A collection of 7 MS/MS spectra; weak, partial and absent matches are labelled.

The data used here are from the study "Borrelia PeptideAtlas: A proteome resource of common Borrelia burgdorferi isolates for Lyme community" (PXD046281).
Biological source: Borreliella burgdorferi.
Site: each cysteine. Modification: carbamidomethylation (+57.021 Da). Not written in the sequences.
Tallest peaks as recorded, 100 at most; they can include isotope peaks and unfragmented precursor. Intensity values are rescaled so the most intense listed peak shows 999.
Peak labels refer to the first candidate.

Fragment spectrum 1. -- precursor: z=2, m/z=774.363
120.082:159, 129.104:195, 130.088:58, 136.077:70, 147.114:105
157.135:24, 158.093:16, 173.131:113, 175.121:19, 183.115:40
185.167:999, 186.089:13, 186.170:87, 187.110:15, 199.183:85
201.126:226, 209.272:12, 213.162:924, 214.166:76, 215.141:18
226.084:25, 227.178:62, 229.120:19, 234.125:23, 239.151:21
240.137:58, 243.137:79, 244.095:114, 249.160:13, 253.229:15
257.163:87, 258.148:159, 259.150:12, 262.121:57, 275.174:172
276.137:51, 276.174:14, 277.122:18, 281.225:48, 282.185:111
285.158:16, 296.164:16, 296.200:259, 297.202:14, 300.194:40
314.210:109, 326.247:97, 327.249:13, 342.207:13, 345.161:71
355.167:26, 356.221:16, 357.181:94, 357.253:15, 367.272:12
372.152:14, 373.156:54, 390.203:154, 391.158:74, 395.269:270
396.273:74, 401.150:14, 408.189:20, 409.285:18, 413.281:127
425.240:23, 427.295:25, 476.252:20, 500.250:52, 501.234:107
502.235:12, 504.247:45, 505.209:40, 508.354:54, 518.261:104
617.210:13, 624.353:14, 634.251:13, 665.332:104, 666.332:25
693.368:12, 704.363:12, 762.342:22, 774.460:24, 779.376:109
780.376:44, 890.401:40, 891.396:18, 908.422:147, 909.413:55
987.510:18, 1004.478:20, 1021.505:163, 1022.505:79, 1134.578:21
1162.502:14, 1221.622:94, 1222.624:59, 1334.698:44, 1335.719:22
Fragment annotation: nothing assigned
Candidates: unassigned

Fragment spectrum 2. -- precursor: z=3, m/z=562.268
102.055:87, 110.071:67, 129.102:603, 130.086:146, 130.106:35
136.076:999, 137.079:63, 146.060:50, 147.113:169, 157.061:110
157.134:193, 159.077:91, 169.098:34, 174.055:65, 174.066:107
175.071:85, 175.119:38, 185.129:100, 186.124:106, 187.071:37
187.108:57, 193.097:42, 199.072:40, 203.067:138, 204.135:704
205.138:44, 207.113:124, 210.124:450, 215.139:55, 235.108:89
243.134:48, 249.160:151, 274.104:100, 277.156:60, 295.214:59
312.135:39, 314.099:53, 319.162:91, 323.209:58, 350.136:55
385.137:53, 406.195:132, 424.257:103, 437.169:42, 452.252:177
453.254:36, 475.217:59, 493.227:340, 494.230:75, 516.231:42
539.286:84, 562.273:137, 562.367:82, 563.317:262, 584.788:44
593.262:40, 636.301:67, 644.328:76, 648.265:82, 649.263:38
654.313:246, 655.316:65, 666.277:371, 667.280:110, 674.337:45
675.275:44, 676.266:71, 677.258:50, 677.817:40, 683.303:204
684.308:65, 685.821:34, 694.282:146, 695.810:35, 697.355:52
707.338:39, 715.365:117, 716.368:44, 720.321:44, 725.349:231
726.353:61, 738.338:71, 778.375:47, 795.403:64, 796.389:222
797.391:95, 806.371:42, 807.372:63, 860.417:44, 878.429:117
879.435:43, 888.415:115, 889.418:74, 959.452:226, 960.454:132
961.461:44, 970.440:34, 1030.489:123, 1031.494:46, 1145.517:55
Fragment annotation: nothing assigned
Candidates: no confident match

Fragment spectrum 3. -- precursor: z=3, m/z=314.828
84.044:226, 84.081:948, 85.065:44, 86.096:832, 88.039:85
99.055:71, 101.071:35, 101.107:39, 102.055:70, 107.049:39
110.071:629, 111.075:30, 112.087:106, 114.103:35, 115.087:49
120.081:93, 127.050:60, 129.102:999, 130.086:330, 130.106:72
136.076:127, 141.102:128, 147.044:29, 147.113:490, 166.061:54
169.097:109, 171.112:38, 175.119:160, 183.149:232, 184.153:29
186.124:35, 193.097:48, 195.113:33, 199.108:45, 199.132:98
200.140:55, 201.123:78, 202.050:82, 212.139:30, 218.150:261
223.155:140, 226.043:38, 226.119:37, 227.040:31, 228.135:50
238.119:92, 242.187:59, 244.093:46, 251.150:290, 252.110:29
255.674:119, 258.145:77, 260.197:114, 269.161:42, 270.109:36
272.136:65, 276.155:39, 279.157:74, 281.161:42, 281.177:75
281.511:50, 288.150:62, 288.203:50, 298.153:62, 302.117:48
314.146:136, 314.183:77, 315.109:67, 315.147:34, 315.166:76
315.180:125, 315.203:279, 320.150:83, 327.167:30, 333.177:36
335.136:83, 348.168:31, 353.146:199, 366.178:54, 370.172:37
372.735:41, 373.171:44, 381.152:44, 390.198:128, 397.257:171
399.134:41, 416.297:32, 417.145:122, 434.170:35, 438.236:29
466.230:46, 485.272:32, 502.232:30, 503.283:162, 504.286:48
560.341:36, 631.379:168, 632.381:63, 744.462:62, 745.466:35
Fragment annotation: nothing assigned
Candidates: not identified

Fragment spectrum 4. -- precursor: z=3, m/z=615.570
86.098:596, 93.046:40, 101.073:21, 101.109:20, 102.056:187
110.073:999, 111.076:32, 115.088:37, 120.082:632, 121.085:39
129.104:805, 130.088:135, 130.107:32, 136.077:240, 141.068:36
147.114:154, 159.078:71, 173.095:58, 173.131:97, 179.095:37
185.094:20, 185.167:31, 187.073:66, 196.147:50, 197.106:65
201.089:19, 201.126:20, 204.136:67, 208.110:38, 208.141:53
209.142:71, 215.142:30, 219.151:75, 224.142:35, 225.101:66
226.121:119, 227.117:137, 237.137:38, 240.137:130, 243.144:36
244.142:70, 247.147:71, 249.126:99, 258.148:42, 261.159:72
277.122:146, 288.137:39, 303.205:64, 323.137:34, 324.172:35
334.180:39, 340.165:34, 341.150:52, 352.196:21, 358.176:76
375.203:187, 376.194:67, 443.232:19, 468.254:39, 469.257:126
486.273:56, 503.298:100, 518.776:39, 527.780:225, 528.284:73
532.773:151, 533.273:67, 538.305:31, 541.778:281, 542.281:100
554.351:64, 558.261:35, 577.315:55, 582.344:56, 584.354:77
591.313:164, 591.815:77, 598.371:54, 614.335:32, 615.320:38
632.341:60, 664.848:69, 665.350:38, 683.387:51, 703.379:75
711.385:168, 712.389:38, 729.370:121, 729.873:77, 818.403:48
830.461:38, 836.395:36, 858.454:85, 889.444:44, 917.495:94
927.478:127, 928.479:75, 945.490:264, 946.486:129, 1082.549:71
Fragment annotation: nothing assigned
Candidates: none found

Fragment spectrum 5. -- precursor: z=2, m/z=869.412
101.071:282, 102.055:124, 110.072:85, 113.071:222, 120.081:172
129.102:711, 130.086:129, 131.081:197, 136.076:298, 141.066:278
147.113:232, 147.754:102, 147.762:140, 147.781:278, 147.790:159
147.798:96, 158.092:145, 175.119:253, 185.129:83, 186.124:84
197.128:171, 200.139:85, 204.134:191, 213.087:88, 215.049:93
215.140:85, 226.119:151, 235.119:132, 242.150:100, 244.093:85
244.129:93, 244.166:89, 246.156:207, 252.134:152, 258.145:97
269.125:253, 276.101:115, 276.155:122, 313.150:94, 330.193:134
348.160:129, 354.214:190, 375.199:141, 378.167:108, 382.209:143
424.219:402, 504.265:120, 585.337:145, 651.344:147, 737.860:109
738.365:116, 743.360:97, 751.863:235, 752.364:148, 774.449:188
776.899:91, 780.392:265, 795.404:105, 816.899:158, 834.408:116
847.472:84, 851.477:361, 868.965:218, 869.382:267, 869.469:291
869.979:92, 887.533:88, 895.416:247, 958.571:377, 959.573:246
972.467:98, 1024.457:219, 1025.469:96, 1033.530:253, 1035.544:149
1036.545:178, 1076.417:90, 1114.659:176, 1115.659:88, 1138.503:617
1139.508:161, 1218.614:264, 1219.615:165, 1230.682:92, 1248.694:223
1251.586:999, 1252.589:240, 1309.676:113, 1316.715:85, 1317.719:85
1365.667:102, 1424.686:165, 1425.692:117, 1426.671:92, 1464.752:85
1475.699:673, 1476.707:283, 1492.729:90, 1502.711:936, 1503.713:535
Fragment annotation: nothing assigned
Candidates: unidentified

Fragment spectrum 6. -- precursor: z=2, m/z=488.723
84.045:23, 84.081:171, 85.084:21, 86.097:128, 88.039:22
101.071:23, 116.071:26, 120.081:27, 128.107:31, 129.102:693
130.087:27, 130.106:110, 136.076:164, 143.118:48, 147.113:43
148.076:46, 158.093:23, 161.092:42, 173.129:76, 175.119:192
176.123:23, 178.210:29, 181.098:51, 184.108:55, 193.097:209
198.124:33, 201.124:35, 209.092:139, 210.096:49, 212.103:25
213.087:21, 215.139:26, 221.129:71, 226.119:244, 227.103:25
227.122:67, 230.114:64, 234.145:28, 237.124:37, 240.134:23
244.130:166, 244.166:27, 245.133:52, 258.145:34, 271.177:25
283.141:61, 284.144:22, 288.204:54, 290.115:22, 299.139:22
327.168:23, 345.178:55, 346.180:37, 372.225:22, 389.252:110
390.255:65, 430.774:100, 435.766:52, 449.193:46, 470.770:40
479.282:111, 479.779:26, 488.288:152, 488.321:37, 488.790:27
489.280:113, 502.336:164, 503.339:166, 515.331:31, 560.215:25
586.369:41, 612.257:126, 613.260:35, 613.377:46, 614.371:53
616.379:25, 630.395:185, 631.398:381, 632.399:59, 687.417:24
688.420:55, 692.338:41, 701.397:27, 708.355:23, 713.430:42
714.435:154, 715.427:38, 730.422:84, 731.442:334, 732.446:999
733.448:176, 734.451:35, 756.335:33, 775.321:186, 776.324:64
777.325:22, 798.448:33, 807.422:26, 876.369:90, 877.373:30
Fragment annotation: nothing assigned
Candidates: unknown

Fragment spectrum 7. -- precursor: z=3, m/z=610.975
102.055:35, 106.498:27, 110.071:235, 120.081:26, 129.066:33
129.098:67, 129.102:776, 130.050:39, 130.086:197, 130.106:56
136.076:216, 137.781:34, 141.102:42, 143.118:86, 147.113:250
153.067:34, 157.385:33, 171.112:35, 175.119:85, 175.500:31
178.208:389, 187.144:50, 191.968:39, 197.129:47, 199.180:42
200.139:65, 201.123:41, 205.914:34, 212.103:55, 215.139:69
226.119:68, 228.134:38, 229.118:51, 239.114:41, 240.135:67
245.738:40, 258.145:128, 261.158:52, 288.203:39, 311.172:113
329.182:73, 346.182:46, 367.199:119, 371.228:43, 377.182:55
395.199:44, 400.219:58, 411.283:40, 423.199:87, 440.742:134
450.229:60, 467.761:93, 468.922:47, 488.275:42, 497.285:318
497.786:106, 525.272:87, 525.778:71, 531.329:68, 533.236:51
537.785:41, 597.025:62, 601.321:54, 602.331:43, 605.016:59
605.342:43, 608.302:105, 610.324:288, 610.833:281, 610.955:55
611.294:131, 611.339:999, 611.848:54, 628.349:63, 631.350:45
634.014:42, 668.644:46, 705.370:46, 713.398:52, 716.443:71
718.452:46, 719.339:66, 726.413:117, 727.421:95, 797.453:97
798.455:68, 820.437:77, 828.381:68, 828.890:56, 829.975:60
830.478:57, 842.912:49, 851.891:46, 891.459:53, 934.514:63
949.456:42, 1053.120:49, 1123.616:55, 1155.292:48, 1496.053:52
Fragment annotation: nothing assigned
Candidates: no reliable match